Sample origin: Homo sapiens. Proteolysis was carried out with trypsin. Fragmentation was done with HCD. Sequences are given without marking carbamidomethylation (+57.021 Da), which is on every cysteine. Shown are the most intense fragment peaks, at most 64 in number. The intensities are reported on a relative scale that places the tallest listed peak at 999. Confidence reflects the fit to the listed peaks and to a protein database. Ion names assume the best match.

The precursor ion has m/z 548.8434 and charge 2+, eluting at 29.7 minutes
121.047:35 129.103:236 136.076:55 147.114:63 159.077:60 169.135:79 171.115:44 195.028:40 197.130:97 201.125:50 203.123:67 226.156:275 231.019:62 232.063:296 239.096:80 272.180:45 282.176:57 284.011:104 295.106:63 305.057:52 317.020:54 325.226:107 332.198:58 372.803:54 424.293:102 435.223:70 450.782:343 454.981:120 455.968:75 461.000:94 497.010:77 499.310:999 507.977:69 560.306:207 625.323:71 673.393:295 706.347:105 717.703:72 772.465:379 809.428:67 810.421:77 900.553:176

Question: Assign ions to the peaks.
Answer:
y1 +K 147.114
y3 +NA 332.198
y5 +VE 560.306
y6 +L 673.393
y7 +V 772.465
y8 +K 900.553
y8++ 450.782
y9++ +P 499.310
b2 +VP 197.130
b3 +K 325.226
b4 +V 424.293
y1-H2O 129.103
y2-NH3 201.125
a2 169.135
internal PK 226.156

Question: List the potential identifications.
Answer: VPKVLVENAK
Assignment confidence: 0.99

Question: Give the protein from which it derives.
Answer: EF-hand domain-containing protein 1 (EFHC1, Q5JVL4), residues 297 to 306.

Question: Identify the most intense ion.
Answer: m/z 499.310: y9++, the last 9 residues (PKVLVENAK), charge 2+.